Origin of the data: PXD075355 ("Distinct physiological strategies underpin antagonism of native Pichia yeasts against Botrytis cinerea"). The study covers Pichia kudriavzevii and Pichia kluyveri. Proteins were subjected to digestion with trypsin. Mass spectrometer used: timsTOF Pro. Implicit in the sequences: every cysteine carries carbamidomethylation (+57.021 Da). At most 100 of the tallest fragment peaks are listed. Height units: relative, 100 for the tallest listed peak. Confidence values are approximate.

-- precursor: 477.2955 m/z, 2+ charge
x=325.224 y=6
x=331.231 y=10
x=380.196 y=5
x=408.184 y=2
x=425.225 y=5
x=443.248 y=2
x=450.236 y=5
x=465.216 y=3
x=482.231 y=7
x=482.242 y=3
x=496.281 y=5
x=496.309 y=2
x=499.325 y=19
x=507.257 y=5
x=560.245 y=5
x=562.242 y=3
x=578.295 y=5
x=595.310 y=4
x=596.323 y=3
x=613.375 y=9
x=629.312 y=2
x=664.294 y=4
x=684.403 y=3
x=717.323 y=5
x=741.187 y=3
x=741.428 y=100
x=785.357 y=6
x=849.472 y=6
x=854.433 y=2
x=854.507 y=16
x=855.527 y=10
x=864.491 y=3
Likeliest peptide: VIGANPAAIK
How sure: firm
Other contenders: none
PTMs: none
Molecular formula: C43H76N12O12
Calculated monoisotopic mass: 952.5706 Da
Precursor mass error: +6.2 ppm
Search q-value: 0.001
Peaks accounted for:
| m/z | ion |
|---|---|
| 331.231 | y3 |
| 499.325 | y5 |
| 613.375 | y6 |
| 684.403 | y7 |
| 741.428 | y8 |
| 854.507 | y9 |